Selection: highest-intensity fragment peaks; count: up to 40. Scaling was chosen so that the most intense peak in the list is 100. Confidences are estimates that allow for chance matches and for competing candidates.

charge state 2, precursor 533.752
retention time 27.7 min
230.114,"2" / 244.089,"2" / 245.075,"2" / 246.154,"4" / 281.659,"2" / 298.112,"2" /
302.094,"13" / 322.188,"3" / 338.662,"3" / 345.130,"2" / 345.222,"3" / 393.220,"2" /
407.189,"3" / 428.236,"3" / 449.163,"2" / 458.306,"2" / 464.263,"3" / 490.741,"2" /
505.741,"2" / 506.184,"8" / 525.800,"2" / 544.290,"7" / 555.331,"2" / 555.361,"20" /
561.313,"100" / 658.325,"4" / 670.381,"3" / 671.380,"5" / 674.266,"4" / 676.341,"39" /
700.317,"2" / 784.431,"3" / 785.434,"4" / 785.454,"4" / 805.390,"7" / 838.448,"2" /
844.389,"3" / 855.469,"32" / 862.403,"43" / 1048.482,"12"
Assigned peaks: 322.188 = y2 +FR; 393.220 = y3 +A; 464.263 = y4 +A; 561.313 = y5 +P; 676.341 = y6 +D; 805.390 = y7 +E; 862.403 = y8 +G; 506.184 = b5; 674.266 = b7 +PA; 544.290 = y5-NH3; 658.325 = y6-H2O; 844.389 = y8-H2O; 245.075 = int(ED); 449.163 = int(FGED)
Best match: GFGEDPAAFR
Confidence: 0.99
Next best: none
Calculated mass: 1065.4880 Da
Protein: Acetyl ornithine aminotransferase (CCNA_03233, A0A0H3CBV1)
Taxon: Caulobacter vibrioides
Order not shown by the fragments: G1-F2, F9-R10

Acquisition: The sample was taken from Caulobacter vibrioides NA1000. Recorded for this sample: strain: NA1000; medium: PYE. Protein digestion was performed with trypsin. The instrument was timsTOF Pro.